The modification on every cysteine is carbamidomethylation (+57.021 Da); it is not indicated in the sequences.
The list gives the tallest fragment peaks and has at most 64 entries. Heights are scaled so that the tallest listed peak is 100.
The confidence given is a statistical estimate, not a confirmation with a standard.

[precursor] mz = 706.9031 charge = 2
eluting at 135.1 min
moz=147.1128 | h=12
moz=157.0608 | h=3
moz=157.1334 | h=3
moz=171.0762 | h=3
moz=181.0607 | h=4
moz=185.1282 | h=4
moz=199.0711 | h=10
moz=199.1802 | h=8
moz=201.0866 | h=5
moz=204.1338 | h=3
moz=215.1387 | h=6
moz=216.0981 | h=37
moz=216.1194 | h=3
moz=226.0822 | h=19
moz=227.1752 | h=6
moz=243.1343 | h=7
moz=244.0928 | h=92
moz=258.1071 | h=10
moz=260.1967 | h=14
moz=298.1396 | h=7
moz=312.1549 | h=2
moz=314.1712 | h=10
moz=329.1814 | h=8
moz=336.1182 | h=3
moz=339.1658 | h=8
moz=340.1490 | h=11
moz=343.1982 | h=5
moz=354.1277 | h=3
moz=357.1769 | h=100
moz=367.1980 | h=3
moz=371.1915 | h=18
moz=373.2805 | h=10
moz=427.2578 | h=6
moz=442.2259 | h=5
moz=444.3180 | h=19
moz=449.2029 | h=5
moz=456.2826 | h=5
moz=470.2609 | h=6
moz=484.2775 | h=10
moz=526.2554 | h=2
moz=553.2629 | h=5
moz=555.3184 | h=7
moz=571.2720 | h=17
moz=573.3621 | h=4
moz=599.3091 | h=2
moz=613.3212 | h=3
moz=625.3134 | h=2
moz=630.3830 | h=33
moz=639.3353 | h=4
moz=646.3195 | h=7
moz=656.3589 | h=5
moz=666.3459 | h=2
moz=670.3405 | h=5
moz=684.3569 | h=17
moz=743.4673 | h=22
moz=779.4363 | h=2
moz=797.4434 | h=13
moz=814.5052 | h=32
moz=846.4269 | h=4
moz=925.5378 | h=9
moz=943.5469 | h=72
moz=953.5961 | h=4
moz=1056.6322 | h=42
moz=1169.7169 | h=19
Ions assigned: y1 +K = 147.1128, y2 +L = 260.1967, y3 +I = 373.2805, y4 +A = 444.3180, y5 +E = 573.3621, y6 +G = 630.3830, y7 +L = 743.4673, y8 +A = 814.5052, y9 +E = 943.5469, y10 +I = 1056.6322, y11 +L = 1169.7169, b2 +NE = 244.0928, b3 +L = 357.1769, b4 +I = 470.2609, b5 +E = 599.3091, b6 +A = 670.3405, y9-H2O = 925.5378, b2-H2O = 226.0822, b3-H2O = 339.1658, b3-NH3 = 340.1490, a2 = 216.0981, a3 = 329.1814, AL-CO internal = 157.1334, AL internal = 185.1282, LI-CO internal = 199.1802, EA internal = 201.0866, EL-CO internal = 215.1387, LI internal = 227.1752, EL internal = 243.1343, GEA internal = 258.1071, IEA internal = 314.1712, EALG internal = 371.1915, LIEA internal = 427.2578
Likeliest peptide: NELIEALGEAILK - 99%
Modified residues: none | Monoisotopic mass: 1411.7922 Da | Bonds covered: 11 of 12 | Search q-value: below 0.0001

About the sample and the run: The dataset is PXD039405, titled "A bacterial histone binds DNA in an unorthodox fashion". The study tests whether the histone-fold protein Bd0055 is an abundant chromatin component in the predatory bacterium Bdellovibrio bacteriovorus. Label-free proteomics was done on whole cell extracts of attack-phase cells and on sucrose-gradient fractions (soluble top fraction versus nucleoid fraction) to measure protein abundance and nucleoid enrichment. This deposit holds whole cell extract runs and top-fraction runs, each in duplicate. Sample details: organism: Bdellovibrio bacteriovorus; material: cells; extract: whole cell extract; method: Q Exactive, HCD, 120 min gradient. For digestion, trypsin was used. MS/MS fragmentation: HCD.